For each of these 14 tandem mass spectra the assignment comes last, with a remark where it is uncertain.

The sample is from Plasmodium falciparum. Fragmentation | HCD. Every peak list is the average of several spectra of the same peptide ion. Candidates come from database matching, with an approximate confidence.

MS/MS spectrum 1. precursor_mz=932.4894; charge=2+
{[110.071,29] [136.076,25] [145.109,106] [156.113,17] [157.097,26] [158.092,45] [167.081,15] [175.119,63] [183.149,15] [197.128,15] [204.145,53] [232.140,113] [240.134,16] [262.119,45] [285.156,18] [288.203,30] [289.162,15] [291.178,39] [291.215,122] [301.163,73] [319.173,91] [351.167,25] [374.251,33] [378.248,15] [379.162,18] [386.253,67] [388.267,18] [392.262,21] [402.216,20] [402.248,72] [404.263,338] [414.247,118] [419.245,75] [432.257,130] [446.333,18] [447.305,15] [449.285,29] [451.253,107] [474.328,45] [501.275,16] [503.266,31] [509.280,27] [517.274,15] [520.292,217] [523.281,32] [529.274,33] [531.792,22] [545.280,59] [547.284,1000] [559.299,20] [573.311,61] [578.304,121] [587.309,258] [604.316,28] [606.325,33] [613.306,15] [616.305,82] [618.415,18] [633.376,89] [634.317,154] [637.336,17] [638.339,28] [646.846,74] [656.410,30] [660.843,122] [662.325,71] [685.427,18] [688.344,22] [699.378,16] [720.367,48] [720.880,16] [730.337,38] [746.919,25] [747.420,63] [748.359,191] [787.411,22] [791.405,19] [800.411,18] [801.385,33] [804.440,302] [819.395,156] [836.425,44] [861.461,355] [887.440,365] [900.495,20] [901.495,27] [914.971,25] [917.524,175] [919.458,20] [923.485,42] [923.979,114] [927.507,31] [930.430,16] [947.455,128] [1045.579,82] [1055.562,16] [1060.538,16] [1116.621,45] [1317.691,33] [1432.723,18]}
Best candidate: (itraq4)-SSIDSNAQLGNITMLR (near certain)
Elemental formula: C74[13C]3H134N23[15N]O27S | Calculated mass: 1862.9642 Da | Bonds covered: 15 of 15
Annotation:
ion	m/z
whole tag	145.109
y1-17	158.092
y1	175.119
a1	204.145
b1	232.140
internal-LGN	285.156
y2	288.203
a2	291.178
b2-18	301.163
b2	319.173
y3-17	402.216
a3	404.263
b3-18	414.247
y3	419.245
b3	432.257
y4-17	503.266
y4	520.292
b4-18	529.274
b4	547.284
a5	606.325
b5-18	616.305
y5	633.376
b5	634.317
a6	720.367
y6	747.420
b6	748.359
y7-17	787.411
a7	791.405
b7-18	801.385
y7	804.440
b7	819.395
y8-17	900.495
y8	917.524
a8	919.458
prec-18(2+)	923.485
prec-17(2+)	923.979
b8-17	930.430
b8	947.455
y9	1045.579
b9	1060.538
y10	1116.621
y12	1317.691
y13	1432.723

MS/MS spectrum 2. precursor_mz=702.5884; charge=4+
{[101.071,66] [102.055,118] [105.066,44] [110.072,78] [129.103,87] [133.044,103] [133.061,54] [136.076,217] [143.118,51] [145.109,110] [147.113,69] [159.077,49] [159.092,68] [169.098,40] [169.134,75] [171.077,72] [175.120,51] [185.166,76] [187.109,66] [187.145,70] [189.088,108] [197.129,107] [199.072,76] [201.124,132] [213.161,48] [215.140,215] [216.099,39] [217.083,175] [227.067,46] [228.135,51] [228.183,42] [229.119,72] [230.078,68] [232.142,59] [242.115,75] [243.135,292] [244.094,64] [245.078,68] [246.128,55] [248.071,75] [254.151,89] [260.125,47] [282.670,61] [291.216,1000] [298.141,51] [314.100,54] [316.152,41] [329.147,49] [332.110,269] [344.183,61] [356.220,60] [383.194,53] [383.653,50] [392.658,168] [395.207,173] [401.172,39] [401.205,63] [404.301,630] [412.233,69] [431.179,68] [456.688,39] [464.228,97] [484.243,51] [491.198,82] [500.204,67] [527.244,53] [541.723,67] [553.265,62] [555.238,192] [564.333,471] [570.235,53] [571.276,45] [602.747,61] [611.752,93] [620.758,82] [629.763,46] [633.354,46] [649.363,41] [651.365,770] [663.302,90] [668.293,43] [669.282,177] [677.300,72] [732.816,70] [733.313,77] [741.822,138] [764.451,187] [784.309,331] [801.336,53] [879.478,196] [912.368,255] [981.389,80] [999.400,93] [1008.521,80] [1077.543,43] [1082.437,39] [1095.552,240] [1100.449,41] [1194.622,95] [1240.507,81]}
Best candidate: (itraq4)-SYC(cam)NDQSTGTLEIVSEDLSC(cam)LK(itraq4) (near certain)
Elemental formula: C111[13C]6H191N29[15N]2O44S2 | Calculated mass: 2806.3245 Da | Bonds covered: 17 of 21
Annotation:
ion	m/z
Imm-Q	101.071
Imm-E	102.055
Imm-C(cam)	133.044
Imm-Y	136.076
whole tag	145.109
internal-TG	159.077
internal-VS-18	169.098
internal-ST-18	171.077
internal-IV-28	185.166
internal-VS	187.109
internal-TL-28	187.145
internal-ST	189.088
internal-TL-18	197.129
internal-SE-18	199.072
internal-LS	201.124
internal-IV	213.161
internal-TL	215.140
internal-QS	216.099
internal-SE	217.083
internal-ED-18	227.067
internal-DL	229.119
internal-ND	230.078
b1	232.142
internal-TGT-18	242.115
internal-LE	243.135
internal-DQ	244.094
internal-ED	245.078
internal-SC(cam)	248.071
internal-TGT	260.125
y3(2+)	282.670
y1	291.216
internal-VSE-18	298.141
internal-SED-18	314.100
internal-VSE	316.152
internal-SED	332.110
internal-TLE	344.183
internal-LEI	356.220
b2	395.207
internal-GTLE	401.205
y2	404.301
internal-VSED	431.179
a3	527.244
b3	555.238
y3	564.333
y4-18	633.354
y4	651.365
b4	669.282
y5	764.451
b5	784.309
y6	879.478
b6	912.368
b7-18	981.389
b7	999.400
y7	1008.521
y8-18	1077.543
b8-18	1082.437
y8	1095.552
b8	1100.449
y9	1194.622
b10-18	1240.507

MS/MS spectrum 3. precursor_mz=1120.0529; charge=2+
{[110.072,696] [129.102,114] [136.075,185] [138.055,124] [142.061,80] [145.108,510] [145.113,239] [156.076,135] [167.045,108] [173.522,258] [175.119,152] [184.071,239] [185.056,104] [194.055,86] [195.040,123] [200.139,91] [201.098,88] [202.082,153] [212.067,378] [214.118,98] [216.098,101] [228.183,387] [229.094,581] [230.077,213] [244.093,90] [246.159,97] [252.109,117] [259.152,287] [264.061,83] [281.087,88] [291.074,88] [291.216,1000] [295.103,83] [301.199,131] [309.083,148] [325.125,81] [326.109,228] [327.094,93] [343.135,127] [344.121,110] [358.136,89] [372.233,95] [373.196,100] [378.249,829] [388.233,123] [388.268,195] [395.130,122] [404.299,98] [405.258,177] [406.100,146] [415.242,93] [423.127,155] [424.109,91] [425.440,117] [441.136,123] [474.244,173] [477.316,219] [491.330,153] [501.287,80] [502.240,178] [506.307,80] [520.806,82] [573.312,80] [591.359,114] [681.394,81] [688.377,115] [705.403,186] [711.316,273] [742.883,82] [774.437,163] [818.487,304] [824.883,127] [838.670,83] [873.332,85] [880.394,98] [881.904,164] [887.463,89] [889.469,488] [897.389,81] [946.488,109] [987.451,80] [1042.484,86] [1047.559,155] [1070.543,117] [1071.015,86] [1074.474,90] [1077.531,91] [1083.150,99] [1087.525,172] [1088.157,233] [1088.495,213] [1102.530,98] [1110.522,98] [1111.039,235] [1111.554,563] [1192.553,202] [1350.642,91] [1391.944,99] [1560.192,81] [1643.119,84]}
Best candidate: (itraq4)-NNEK(itraq4)DGMDNDINNVSK(itraq4) (near certain)
Elemental formula: C82[13C]9H151N26[15N]3O34S | Calculated mass: 2238.0912 Da | Bonds covered: 14 of 15
Annotation:
ion	m/z
whole tag	145.108
b1	259.152
y1	291.216
b2	373.196
y2	378.249
a3	474.244
y3	477.316
b3	502.240
y4	591.359
y5-17	688.377
y5	705.403
b10(2+)	711.316
b4	774.437
y6	818.487
b12(2+)	824.883
b13(2+)	881.904
b5	889.469
b6	946.488
y8	1047.559
b7	1077.531
prec-17(2+)	1111.554
b8	1192.553
y11	1350.642

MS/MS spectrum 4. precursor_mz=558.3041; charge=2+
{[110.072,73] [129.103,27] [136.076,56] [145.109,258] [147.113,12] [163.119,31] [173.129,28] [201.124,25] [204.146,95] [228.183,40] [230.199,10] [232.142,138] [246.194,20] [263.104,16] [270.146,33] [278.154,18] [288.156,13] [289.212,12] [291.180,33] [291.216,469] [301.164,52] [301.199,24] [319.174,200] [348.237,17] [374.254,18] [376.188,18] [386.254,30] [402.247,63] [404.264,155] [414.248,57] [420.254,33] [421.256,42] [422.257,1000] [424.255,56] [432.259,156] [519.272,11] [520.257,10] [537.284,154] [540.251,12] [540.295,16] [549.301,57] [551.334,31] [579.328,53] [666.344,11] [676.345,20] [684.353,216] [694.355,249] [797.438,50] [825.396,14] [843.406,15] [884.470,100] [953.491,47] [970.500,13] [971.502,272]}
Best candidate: (itraq4)-SSIFDMK(itraq4) (near certain)
Elemental formula: C44[13C]6H82N10[15N]2O14S | Calculated mass: 1114.5936 Da | Bonds covered: 6 of 6
Annotation:
ion	m/z
whole tag	145.109
internal-SI-28	173.129
internal-SI	201.124
a1	204.146
b1	232.142
internal-FD	263.104
a2	291.180
y1	291.216
b2-18	301.164
b2	319.174
internal-IFD	376.188
a3	404.264
b3-18	414.248
y2	422.257
b3	432.259
y3-18	519.272
y3-17	520.257
y3	537.284
prec-18(2+)	549.301
a4	551.334
b4	579.328
y4-18	666.344
b5-18	676.345
y4	684.353
b5	694.355
y5	797.438
b6	825.396
y6	884.470

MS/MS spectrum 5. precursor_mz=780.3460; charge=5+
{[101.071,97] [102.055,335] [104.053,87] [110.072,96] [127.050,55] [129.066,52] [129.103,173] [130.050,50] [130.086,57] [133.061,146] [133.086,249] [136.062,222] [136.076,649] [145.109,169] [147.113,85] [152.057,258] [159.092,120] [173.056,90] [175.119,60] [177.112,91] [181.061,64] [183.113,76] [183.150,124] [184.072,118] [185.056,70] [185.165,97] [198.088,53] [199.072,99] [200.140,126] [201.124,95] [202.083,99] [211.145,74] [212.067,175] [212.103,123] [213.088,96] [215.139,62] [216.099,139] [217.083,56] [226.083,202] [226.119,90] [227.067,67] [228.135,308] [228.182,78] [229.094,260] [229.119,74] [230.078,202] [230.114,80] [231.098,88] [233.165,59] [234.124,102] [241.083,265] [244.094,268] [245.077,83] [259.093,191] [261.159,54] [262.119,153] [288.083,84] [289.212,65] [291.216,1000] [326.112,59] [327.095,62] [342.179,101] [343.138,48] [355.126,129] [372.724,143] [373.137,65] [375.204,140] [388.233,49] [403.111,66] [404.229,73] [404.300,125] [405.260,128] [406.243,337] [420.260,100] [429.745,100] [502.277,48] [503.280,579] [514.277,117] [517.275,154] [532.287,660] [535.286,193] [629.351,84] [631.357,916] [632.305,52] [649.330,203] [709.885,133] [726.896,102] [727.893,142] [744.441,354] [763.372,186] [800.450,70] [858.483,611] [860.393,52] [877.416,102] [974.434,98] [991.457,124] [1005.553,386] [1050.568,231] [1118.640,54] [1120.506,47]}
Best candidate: (itraq4)-SATQVLNFLVNGDDGGDGNEEEENEENNNNEDK(itraq4) (very likely)
Elemental formula: C151[13C]6H241N45[15N]2O69 | Calculated mass: 3896.6936 Da | Bonds covered: 15 of 32
Annotation:
ion	m/z
Imm-Q	101.071
Imm-E	102.055
whole tag	145.109
internal-DGG	230.078
internal-GDD	288.083
y1	291.216
internal-NNN	343.138
internal-NEE-18	355.126
internal-NEE	373.137
internal-LNF	375.204
y2-18	388.233
b3	404.229
y2	406.243
b4-18	514.277
y3-18	517.275
b4	532.287
y3	535.286
b5	631.357
y4-17	632.305
y4	649.330
b6	744.441
y5	763.372
b7	858.483
y6-17	860.393
y6	877.416
y7-17	974.434
y7	991.457
b8	1005.553
b9	1118.640
y8	1120.506

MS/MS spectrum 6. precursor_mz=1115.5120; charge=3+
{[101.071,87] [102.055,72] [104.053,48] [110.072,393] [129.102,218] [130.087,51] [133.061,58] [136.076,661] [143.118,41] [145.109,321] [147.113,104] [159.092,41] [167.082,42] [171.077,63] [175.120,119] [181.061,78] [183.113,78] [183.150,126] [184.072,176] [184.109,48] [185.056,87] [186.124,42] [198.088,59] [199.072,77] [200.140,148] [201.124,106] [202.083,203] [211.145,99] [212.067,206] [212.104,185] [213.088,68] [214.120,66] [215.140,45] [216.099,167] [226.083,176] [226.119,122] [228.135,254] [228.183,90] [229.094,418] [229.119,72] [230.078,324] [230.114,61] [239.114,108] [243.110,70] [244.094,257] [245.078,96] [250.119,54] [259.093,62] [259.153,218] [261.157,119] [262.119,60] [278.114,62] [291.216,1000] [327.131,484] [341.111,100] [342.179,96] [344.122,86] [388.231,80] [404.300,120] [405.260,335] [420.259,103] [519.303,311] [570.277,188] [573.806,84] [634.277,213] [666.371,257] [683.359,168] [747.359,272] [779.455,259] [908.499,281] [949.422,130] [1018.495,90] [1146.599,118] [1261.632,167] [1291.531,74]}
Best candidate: (itraq4)-NM(ox)NNISDTDGSPNDFTSIDTHELFNNK(itraq4) (near certain)
Elemental formula: C134[13C]6H214N38[15N]2O53S | Calculated mass: 3343.5143 Da | Bonds covered: 13 of 26
Annotation:
ion	m/z
Imm-E	102.055
Imm-M	104.053
Imm-H	110.072
whole tag	145.109
b1	259.153
y1	291.216
internal-PND	327.131
internal-NNI	342.179
y2-17	388.231
y2	405.260
y3	519.303
b4-64	570.277
y8(2+)	573.806
b4	634.277
y4	666.371
b5-64	683.359
b5	747.359
y5	779.455
y6	908.499
b7	949.422
y16(2+)	1018.495
y8	1146.599
y9	1261.632
b11-18	1291.531

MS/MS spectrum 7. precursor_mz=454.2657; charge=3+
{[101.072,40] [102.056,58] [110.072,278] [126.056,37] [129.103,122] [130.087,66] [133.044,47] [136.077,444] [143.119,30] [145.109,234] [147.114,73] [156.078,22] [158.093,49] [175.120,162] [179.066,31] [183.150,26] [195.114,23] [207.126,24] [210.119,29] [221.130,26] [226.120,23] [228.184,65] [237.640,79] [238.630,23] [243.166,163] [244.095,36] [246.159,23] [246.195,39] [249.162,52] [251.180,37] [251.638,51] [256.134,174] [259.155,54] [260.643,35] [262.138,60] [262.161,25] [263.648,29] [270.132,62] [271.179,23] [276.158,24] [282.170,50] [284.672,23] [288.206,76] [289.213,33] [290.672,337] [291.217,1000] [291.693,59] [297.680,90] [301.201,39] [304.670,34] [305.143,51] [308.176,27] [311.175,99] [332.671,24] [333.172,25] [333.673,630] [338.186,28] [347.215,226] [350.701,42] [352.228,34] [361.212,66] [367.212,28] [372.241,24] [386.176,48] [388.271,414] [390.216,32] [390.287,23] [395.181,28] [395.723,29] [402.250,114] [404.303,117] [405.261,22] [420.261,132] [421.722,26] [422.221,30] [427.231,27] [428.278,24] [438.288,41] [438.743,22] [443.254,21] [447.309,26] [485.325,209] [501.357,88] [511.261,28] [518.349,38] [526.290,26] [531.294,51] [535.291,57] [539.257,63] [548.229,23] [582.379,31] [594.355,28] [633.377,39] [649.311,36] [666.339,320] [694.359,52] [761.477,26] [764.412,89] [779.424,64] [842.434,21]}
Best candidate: (itraq4)-RSYDIPPPK(itraq4) (near certain)
Elemental formula: C57[13C]6H101N15[15N]2O16 | Calculated mass: 1359.7754 Da | Bonds covered: 6 of 8
Annotation:
ion	m/z
Imm-Y	136.077
whole tag	145.109
internal-PP	195.114
y3(2+)	243.166
b3(2+)	276.158
y1	291.217
y4(2+)	291.693
b4(2+)	333.673
y2	388.271
b5(2+)	390.216
b6(2+)	438.743
y3	485.325
y4	582.379
b4-17	649.311
b4	666.339
b5	779.424

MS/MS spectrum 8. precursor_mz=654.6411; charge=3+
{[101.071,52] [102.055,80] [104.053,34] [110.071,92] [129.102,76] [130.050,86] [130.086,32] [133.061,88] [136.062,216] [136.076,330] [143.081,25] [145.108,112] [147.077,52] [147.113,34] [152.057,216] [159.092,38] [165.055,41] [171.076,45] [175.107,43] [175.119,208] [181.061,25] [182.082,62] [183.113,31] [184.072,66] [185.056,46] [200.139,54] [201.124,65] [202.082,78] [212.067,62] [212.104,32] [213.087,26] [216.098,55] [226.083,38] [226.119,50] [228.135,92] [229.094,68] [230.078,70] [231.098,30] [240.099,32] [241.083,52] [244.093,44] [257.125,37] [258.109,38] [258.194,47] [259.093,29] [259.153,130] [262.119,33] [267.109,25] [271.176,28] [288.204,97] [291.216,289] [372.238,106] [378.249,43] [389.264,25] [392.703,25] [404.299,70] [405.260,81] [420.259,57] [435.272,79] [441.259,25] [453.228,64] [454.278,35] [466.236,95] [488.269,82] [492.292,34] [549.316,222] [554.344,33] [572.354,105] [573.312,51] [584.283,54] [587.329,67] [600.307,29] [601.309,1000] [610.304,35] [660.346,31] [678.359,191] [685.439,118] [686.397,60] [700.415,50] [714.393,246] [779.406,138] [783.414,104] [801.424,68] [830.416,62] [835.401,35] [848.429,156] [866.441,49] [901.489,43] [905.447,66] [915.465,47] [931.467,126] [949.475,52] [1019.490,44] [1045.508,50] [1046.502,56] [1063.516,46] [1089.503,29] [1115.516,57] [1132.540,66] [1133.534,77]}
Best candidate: (itraq4)-NLDNISNT(ph)STENFLR (toss-up) or (itraq4)-NLDNISNTS(ph)TENFLR (toss-up)
The fragments leave the site open.
Annotation under the best match:
ion	m/z
Imm-E	102.055
whole tag	145.108
y1	175.119
b1	259.153
y2-17	271.176
y2	288.204
b2	372.238
y3	435.272
y4	549.316
a4	573.312
b4-17	584.283
b4	601.309
y5-18	660.346
y5	678.359
a5	686.397
b5	714.393
y6	779.406
b6-18	783.414
b6	801.424
y7-18	848.429
y7	866.441
b7	915.465
y8-98	949.475
y9-98	1063.516

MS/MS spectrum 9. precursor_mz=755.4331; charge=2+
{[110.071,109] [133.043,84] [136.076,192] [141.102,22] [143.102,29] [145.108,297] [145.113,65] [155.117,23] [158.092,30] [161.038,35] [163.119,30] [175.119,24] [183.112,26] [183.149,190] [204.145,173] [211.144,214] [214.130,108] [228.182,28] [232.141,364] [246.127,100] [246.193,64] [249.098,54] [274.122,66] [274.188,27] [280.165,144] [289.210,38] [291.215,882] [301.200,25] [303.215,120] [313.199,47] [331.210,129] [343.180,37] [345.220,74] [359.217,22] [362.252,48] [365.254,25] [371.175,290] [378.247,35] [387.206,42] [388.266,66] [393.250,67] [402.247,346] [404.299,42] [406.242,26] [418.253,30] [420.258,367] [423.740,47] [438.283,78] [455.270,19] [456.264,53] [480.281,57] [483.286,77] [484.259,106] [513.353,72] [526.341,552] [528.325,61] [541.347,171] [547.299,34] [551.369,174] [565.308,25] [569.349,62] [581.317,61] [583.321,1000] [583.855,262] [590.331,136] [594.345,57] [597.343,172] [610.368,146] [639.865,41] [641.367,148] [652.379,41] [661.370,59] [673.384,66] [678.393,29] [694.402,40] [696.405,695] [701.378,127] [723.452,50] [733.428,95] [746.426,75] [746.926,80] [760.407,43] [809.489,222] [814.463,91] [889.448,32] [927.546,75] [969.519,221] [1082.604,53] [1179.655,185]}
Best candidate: (itraq4)-SVPLC(cam)ILYEK(itraq4) (near certain)
Elemental formula: C64[13C]6H116N14[15N]2O18S | Calculated mass: 1508.8516 Da | Bonds covered: 9 of 9
Annotation:
ion	m/z
Imm-C(cam)	133.043
Imm-Y	136.076
whole tag	145.108
internal-PL-28	183.149
a1	204.145
internal-PL	211.144
b1	232.141
internal-LC(cam)-28	246.127
internal-LC(cam)	274.122
y1-17	274.188
y1	291.215
a2	303.215
b2-18	313.199
b2	331.210
internal-PLC(cam)	371.175
internal-LC(cam)I	387.206
y2-18	402.247
y2	420.258
internal-PLC(cam)I	484.259
a4	513.353
b4	541.347
y3-18	565.308
y3	583.321
y8(2+)	590.331
internal-PLC(cam)IL	597.343
y9(2+)	639.865
a5	673.384
y4-18	678.393
y4	696.405
b5	701.378
prec-18(2+)	746.426
prec-17(2+)	746.926
internal-PLC(cam)ILY	760.407
y5	809.489
b6	814.463
b7	927.546
y6	969.519
y7	1082.604
y8	1179.655

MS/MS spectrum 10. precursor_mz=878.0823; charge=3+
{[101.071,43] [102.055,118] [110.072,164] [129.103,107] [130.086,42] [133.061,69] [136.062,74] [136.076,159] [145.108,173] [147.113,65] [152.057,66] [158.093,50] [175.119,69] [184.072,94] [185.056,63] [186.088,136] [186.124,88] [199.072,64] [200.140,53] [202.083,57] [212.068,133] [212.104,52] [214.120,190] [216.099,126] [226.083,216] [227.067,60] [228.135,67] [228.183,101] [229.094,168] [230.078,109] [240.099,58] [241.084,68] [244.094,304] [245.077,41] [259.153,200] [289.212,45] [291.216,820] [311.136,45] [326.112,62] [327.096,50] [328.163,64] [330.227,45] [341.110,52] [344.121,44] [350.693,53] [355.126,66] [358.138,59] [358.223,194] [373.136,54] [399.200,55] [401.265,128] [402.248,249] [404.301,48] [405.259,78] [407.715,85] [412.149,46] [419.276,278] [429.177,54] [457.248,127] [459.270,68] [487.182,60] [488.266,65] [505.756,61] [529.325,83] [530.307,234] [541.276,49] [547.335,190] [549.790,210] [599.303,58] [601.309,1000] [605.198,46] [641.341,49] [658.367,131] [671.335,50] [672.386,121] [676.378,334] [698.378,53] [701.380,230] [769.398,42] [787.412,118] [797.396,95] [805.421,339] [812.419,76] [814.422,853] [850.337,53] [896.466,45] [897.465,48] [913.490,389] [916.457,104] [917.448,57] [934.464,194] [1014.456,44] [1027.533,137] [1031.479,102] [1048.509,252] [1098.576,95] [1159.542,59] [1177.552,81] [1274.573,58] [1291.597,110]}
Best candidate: (itraq4)-NVENVNVNANENENEEEQQK(itraq4) (near certain)
Elemental formula: C100[13C]6H170N32[15N]2O44 | Calculated mass: 2631.2252 Da | Bonds covered: 16 of 19
Annotation:
ion	m/z
Imm-Q	101.071
Imm-E	102.055
whole tag	145.108
internal-NA-28	158.093
internal-NA	186.088
internal-NV-28	186.124
internal-NV	214.120
internal-EN-28	216.099
internal-EN-18	226.083
internal-EN	244.094
b1	259.153
y1	291.216
internal-NVN	328.163
a2	330.227
internal-ENE-18	355.126
internal-NEN	358.138
b2	358.223
internal-ENE	373.136
internal-NVNA	399.200
y2-18	401.265
y2-17	402.248
y2	419.276
internal-NANE	429.177
a3	459.270
internal-NENE	487.182
y3-18	529.325
y3-17	530.307
y3	547.335
b4	601.309
y4-18	658.367
y4	676.378
y5-18	787.412
b6-17	797.396
y5	805.421
b6	814.422
b7-17	896.466
b7-17 M+1	897.465
b7	913.490
y6-18	916.457
y6-18 M+1	917.448
y6	934.464
b8	1027.533
y7-17	1031.479
y7	1048.509
b9	1098.576
y8-18	1159.542
y8	1177.552
y9-17	1274.573
y9	1291.597

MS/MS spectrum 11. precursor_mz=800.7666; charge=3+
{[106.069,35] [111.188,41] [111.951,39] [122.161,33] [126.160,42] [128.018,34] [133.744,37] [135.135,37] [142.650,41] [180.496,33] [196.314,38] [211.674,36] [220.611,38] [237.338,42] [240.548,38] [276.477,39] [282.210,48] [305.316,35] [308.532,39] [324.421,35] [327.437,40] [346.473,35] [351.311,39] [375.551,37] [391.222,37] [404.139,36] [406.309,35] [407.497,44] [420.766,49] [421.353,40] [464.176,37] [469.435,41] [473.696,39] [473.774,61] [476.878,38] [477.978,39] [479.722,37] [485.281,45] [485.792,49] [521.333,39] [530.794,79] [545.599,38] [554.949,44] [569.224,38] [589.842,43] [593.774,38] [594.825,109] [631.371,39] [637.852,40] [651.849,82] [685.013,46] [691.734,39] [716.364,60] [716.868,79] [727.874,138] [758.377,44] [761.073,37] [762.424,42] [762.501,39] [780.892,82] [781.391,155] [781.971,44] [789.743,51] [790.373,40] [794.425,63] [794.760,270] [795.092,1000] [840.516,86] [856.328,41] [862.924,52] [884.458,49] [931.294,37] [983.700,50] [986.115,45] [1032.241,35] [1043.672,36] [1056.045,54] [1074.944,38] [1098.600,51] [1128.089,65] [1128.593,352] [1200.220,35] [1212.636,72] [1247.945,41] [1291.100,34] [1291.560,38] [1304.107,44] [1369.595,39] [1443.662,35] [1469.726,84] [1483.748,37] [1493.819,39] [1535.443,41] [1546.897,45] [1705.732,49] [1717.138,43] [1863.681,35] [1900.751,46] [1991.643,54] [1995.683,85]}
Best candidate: (itraq4)-SK(itraq4)EEAINQNEEYNK(itraq4)K(itraq4) (near certain)
Elemental formula: C92[13C]12H170N26[15N]4O34 | Calculated mass: 2399.2780 Da | Bonds covered: 9 of 14
Annotation:
ion	m/z
y2(2+)	282.210
y4(2+)	420.766
b6(2+)	473.774
y5(2+)	485.281
b7(2+)	530.794
b8(2+)	594.825
b9(2+)	651.849
b10(2+)	716.364
b10(2+) M+1	716.868
y9(2+)	727.874
b4	762.424
b11(2+)	780.892
b11(2+) M+1	781.391
prec-18(3+)	794.760
prec-17(3+)	795.092
y4	840.516
y12(2+)	884.458
y6	1098.600
y7	1212.636

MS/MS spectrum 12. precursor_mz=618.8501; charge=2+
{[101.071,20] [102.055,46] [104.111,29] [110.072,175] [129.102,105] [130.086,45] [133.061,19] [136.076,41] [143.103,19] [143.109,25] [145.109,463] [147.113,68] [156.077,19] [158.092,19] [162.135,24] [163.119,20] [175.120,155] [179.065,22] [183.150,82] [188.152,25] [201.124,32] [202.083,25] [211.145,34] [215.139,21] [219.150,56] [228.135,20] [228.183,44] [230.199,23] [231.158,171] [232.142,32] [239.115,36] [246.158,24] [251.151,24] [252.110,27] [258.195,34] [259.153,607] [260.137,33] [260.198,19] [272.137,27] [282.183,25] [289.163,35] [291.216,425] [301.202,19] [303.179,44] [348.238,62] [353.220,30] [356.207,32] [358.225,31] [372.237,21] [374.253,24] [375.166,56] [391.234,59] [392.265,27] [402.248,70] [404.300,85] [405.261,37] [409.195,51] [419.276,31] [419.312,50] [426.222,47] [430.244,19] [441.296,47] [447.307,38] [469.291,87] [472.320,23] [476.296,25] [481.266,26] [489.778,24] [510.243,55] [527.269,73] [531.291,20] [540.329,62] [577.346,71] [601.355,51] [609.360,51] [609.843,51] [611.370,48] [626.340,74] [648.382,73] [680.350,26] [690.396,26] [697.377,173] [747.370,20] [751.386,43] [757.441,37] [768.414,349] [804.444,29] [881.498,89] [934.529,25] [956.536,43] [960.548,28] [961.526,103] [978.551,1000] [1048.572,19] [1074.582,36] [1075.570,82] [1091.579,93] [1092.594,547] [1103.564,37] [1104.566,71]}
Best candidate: (itraq4)-NPIAAVTHNR (near certain)
Elemental formula: C50[13C]3H89N18[15N]O15 | Calculated mass: 1235.6857 Da | Bonds covered: 9 of 9
Annotation:
ion	m/z
Imm-H	110.072
whole tag	145.109
y1-17	158.092
y1	175.120
internal-PI-28	183.150
internal-VT	201.124
internal-PI	211.145
a1	231.158
internal-TH	239.115
internal-HN	252.110
b1	259.153
y2-17	272.137
internal-PIA	282.183
y2	289.163
internal-PIAA	353.220
b2	356.207
y3-17	409.195
y3	426.222
a3	441.296
b3	469.291
y9-17(2+)	481.266
y9(2+)	489.778
y4-17	510.243
y4	527.269
b4	540.329
prec-18(2+)	609.843
b5	611.370
y5	626.340
y6-17	680.350
y6	697.377
y7-17	751.386
y7	768.414
y8	881.498
y9-18	960.548
y9-17	961.526
y9	978.551

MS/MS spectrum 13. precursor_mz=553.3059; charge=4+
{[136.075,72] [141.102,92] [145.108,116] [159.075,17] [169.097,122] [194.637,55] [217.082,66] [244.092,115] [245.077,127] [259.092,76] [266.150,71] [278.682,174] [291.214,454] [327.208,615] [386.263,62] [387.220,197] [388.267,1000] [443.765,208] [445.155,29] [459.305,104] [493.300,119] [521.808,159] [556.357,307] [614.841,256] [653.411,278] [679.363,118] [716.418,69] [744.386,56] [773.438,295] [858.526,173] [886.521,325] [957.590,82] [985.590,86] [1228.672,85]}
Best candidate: (itraq4)-RSASVAGIVGADEEAPPAPK(itraq4) (near certain)
Elemental formula: C90[13C]6H160N26[15N]2O31 | Calculated mass: 2209.1946 Da | Bonds covered: 12 of 19
Annotation:
ion	m/z
internal-AP-28	141.102
whole tag	145.108
internal-SA	159.075
internal-AP	169.097
y2(2+)	194.637
internal-DE-28	217.082
internal-GAD	244.092
internal-DE	245.077
internal-EE	259.092
internal-APP	266.150
y4(2+)	278.682
y1	291.214
y5(2+)	327.208
b7(2+)	387.220
y2	388.267
b8(2+)	443.765
internal-ADEE	445.155
y3	459.305
b9(2+)	493.300
b10(2+)	521.808
y4	556.357
b12(2+)	614.841
y5	653.411
b13(2+)	679.363
b6	716.418
b7	773.438
a8	858.526
b8	886.521
a9	957.590
b9	985.590
b12	1228.672

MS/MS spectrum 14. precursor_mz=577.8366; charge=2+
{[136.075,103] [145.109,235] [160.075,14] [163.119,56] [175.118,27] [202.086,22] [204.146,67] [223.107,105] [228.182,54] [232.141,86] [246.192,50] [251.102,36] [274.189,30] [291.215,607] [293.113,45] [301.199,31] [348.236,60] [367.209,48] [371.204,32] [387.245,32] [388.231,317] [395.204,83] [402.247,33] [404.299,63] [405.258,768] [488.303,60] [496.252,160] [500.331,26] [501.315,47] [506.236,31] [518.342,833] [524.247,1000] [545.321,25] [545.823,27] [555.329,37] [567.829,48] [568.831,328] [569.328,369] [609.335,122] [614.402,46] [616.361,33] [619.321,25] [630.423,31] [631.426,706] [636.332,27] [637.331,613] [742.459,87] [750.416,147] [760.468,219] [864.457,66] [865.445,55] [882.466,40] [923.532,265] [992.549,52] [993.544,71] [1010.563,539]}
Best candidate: (itraq4)-SYELLNK(itraq4) (near certain)
Elemental formula: C47[13C]6H87N11[15N]2O15 | Calculated mass: 1153.6587 Da | Bonds covered: 6 of 6
Annotation:
ion	m/z
Imm-Y	136.075
whole tag	145.109
a1	204.146
b1	232.141
y1-17	274.189
y1	291.215
internal-YE	293.113
a2	367.209
y2-18	387.245
y2-17	388.231
b2	395.204
y2	405.258
a3	496.252
y3-18	500.331
y3-17	501.315
b3-18	506.236
y3	518.342
b3	524.247
prec-18(2+)	568.831
prec-17(2+)	569.328
a4	609.335
y4-17	614.402
b4-18	619.321
y4	631.426
b4	637.331
y5-18	742.459
b5	750.416
y5	760.468
b6	864.457
y6	923.532